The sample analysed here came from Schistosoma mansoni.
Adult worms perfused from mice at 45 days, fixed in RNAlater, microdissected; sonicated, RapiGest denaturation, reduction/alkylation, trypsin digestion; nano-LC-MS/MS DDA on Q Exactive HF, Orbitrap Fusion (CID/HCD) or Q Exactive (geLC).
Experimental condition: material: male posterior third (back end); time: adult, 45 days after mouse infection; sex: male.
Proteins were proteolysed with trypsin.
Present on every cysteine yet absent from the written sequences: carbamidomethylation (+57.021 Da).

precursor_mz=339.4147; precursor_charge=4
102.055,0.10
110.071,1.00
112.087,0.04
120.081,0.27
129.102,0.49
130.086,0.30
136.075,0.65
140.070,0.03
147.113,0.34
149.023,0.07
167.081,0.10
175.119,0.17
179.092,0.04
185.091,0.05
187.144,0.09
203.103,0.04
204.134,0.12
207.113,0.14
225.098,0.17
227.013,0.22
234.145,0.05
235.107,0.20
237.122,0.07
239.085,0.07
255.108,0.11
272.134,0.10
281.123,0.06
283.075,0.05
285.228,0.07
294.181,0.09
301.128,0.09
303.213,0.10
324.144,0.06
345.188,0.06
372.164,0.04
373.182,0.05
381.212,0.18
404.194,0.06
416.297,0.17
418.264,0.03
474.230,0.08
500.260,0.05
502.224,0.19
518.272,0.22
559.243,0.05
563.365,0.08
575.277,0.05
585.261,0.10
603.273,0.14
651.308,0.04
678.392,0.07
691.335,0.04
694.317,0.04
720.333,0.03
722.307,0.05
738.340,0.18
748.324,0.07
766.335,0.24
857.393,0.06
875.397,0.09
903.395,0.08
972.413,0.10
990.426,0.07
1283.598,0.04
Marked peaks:
m/z 147.113: y1
m/z 294.181: y2
m/z 381.212: y3
m/z 518.272: y4
m/z 1283.598: y10
m/z 129.102: y1-H2O
m/z 130.086: y1-NH3
m/z 500.260: y4-H2O
m/z 372.164: int HSF
m/z 373.182: int DRT
m/z 502.224: int DRTE
m/z 102.055: Imm-E
m/z 110.071: Imm-H
m/z 112.087: Imm-R-NH3
m/z 120.081: Imm-F
m/z 136.075: Imm-Y
Ranking:
#1 ADRTETYHSFK, near certain, 99%
Formula: C59H87N17O20
Calculated mass: 1353.6313 Da
Precursor error: -1.2 ppm
Intensity explained: 49%
Backbone bonds with an ion: 5 of 10
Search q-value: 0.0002
Protein match: Cofilin, actophorin, putative (G4LX89)
Residues: 43-53
Observed mass: 1353.630 Da
Order not fixed by the main ion series: D2-Y7